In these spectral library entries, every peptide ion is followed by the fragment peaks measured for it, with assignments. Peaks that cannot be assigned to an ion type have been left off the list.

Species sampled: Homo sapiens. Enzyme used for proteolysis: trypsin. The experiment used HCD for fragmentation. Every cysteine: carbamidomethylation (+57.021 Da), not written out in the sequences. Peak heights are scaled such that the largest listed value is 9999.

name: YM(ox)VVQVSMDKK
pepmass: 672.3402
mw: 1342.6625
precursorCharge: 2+
peak_list:
- [129.103, 1369, "y1-H2O"]
- [136.076, 3645, "imm Y"]
- [147.114, 848, "y1"]
- [247.110, 2556, "b2-CH4SO"]
- [257.198, 697, "y2-H2O"]
- [275.209, 4484, "y2"]
- [311.107, 9999, "b2"]
- [346.177, 898, "b3-CH4SO"]
- [410.176, 5131, "b3"]
- [608.315, 2644, "y5"]
- [637.305, 846, "b5"]
- [818.413, 1095, "y7-NH3"]
- [835.438, 2320, "y7"]
- [934.511, 3811, "y8"]
- [1033.571, 5073, "y9"]
Conf.: near certain

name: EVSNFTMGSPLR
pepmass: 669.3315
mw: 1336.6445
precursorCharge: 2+
peak_list:
- [102.055, 829, "a1"]
- [120.081, 7074, "imm F"]
- [175.119, 2225, "y1"]
- [201.123, 8188, "a2"]
- [202.082, 2883, "int(SN)"]
- [211.107, 1780, "b2-H2O"]
- [229.118, 2206, "b2"]
- [249.123, 493, "int(FT)"]
- [298.140, 1556, "b3-H2O"]
- [349.150, 1291, "int(SNF)"]
- [368.229, 672, "y3-NH3"]
- [385.256, 2890, "y3"]
- [412.182, 1144, "b4-H2O"]
- [413.168, 523, "b4-NH3"]
- [472.288, 1557, "y4"]
- [511.297, 495, "y5-H2O"]
- [529.309, 7465, "y5"]
- [559.250, 1662, "b5-H2O"]
- [660.350, 6542, "y6"]
- [761.396, 9999, "y7"]
- [908.465, 2778, "y8"]
- [1022.508, 1127, "y9"]
- [1109.543, 3195, "y10"]
Conf.: near certain